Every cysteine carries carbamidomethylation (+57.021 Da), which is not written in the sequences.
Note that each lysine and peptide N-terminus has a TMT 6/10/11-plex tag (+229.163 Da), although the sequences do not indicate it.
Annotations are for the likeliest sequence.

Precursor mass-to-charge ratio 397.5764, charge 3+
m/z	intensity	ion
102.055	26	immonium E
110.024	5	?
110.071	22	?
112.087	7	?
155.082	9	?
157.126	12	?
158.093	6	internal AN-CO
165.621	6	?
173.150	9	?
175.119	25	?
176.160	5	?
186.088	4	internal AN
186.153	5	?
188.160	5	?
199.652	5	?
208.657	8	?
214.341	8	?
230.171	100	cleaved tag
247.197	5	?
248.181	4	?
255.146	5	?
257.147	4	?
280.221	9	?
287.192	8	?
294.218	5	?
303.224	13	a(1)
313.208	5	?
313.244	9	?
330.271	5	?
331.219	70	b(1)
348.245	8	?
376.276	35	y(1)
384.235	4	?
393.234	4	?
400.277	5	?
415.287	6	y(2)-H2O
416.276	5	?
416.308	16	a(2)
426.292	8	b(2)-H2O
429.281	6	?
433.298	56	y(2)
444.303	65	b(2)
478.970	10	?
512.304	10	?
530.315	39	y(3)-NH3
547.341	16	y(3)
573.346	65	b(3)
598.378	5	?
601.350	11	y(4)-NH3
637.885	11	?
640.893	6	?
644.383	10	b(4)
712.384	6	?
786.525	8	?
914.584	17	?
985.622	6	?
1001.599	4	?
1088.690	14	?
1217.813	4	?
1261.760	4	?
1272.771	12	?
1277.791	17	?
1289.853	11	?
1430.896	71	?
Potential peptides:
1. TIEANGK 98%
Chemical formula: C46[13C]8H93N11[15N]2O16; Precursor mass error: +0.1 ppm; Matched intensity: 55%; Backbone bonds with an ion: 6 of 6; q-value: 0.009; Organism: Homo sapiens; Residues whose order the peaks leave open: none

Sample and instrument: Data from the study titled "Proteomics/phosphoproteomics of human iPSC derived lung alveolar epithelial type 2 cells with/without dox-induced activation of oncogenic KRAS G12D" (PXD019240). organism=Homo sapiens. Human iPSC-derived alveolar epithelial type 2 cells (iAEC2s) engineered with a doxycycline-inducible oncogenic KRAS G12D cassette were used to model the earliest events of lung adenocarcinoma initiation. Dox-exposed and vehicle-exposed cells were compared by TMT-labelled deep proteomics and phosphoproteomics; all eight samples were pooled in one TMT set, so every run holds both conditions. The proteins underwent trypsin digestion. Mass spectrometer: Q Exactive HF-X. Multiply charged fragments may be listed at their singly charged m/z, since the data were charge-deconvoluted.